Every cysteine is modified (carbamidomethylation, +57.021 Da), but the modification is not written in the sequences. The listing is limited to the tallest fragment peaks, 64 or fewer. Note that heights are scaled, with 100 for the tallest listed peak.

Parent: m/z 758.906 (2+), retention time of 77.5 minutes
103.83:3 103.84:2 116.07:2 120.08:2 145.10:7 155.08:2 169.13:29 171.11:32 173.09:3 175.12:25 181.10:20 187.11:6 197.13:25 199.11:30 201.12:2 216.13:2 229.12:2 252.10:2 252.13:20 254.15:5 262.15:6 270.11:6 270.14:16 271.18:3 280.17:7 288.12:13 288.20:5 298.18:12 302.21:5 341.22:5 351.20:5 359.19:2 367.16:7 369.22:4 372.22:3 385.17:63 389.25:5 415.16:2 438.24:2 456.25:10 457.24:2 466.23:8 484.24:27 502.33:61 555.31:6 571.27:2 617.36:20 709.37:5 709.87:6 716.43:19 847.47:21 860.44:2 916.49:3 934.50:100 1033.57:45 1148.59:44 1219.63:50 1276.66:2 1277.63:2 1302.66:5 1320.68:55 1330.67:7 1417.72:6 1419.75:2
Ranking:
#1 VPTADVSMVDLTIR (0.99)
Modified residues: none | Theoretical neutral mass: 1515.7967 Da | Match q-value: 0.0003 | Protein: Glyceraldehyde-3-phosphate dehydrogenase (GapC2, Q9M7R3) | Position in protein: 235-248 | Observed mass: 1515.797 Da | Order not shown by the fragments: none
Peaks accounted for:
103.83 3 unassigned
103.84 2 unassigned
116.07 2 unassigned
120.08 2 unassigned
145.10 7 internal TA-CO
155.08 2 internal TA-H2O
169.13 29 a2
171.11 32 internal PT-CO
173.09 3 internal TA
175.12 25 y1
181.10 20 internal PT-H2O
187.11 6 internal VS
197.13 25 b2
199.11 30 internal PT
201.12 2 internal DL-CO
216.13 2 unassigned
229.12 2 internal DL
252.10 2 unassigned
252.13 20 internal PTA-H2O
254.15 5 unassigned
262.15 6 unassigned
270.11 6 internal TAD-H2O
270.14 16 internal PTA
271.18 3 y2-NH3
280.17 7 b3-H2O
288.12 13 internal TAD
288.20 5 y2
298.18 12 b3
302.21 5 unassigned
341.22 5 unassigned
351.20 5 b4-H2O
359.19 2 unassigned
367.16 7 unassigned
369.22 4 unassigned
372.22 3 y3-NH3
385.17 63 internal PTAD
389.25 5 y3
415.16 2 unassigned
438.24 2 unassigned
456.25 10 unassigned
457.24 2 unassigned
466.23 8 b5-H2O
484.24 27 b5
502.33 61 y4
555.31 6 unassigned
571.27 2 internal PTADVS
617.36 20 y5
709.37 5 y13^2
709.87 6 y13^2 M+1
716.43 19 y6
847.47 21 y7
860.44 2 unassigned
916.49 3 y8-H2O
934.50 100 y8
1033.57 45 y9
1148.59 44 y10
1219.63 50 y11
1276.66 2 unassigned
1277.63 2 unassigned
1302.66 5 y12-H2O
1320.68 55 y12
1330.67 7 unassigned
1417.72 6 unassigned
1419.75 2 unassigned

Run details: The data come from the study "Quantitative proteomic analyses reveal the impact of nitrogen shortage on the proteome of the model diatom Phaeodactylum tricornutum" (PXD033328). The sample was sourced from Phaeodactylum tricornutum. 20 µg protein stacked in NuPAGE gel, in-gel trypsin digestion, tip-based strong cation exchange into 4 fractions, C18 desalting; nanoLC (Reprosil C18, 140 min gradient) on Q Exactive HF, data-dependent MS/MS. Peptides were produced with trypsin as the protease. Recorded with HCD fragmentation (instrument: Q Exactive HF).